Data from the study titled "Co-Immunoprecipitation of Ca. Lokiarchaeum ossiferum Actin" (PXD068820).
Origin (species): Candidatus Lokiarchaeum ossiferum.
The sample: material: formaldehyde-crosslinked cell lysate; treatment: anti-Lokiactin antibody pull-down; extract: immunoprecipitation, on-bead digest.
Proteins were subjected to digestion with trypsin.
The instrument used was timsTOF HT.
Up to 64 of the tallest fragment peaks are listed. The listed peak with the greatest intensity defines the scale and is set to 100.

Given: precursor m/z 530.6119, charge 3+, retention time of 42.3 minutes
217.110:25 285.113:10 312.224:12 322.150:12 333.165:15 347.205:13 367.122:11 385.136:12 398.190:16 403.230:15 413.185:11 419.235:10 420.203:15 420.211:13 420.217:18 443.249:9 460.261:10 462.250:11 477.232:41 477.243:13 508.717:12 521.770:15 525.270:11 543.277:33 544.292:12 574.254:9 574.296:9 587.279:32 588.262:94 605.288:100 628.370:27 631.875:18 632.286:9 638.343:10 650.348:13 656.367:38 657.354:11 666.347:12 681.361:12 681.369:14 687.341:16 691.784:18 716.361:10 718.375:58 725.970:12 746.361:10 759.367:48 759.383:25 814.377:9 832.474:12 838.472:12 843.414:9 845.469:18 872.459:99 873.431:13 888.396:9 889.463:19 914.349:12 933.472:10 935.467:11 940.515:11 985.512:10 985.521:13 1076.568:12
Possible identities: {"KGELDICIIQGSEGK": "confident, 99%"}
Modifications: none; Chemical formula: C67H116N18O24S; Theoretical neutral mass: 1588.8131 Da; Error: +0.5 ppm; Bond coverage: 8 of 14; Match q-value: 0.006; From protein: Roadblock/LAMTOR2 domain-containing protein (NEF87_001506, A0ABY6HNX0); Location: 67-81; Observed mass: 1588.814 Da; Order not shown by the fragments: K1-E3, L4-D5, S12-K15
Marked peaks:
217.110 25 n/a
285.113 10 n/a
312.224 12 n/a
322.150 12 n/a
333.165 15 n/a
347.205 13 n/a
367.122 11 n/a
385.136 12 n/a
398.190 16 n/a
403.230 15 n/a
413.185 11 n/a
419.235 10 n/a
420.203 15 n/a
420.211 13 y4
420.217 18 n/a
443.249 9 n/a
460.261 10 n/a
462.250 11 n/a
477.232 41 y5
477.243 13 n/a
508.717 12 n/a
521.770 15 n/a
525.270 11 b5-H2O
543.277 33 b5
544.292 12 n/a
574.254 9 n/a
574.296 9 n/a
587.279 32 y6-H2O
588.262 94 y6-NH3
605.288 100 y6
628.370 27 a6
631.875 18 n/a
632.286 9 n/a
638.343 10 y12^2
650.348 13 n/a
656.367 38 b6
657.354 11 n/a
666.347 12 n/a
681.361 12 n/a
681.369 14 n/a
687.341 16 n/a
691.784 18 n/a
716.361 10 n/a
718.375 58 y7
725.970 12 n/a
746.361 10 n/a
759.367 48 b7
759.383 25 n/a
814.377 9 n/a
832.474 12 n/a
838.472 12 n/a
843.414 9 n/a
845.469 18 n/a
872.459 99 b8
873.431 13 n/a
888.396 9 n/a
889.463 19 n/a
914.349 12 n/a
933.472 10 n/a
935.467 11 n/a
940.515 11 n/a
985.512 10 n/a
985.521 13 b9
1076.568 12 n/a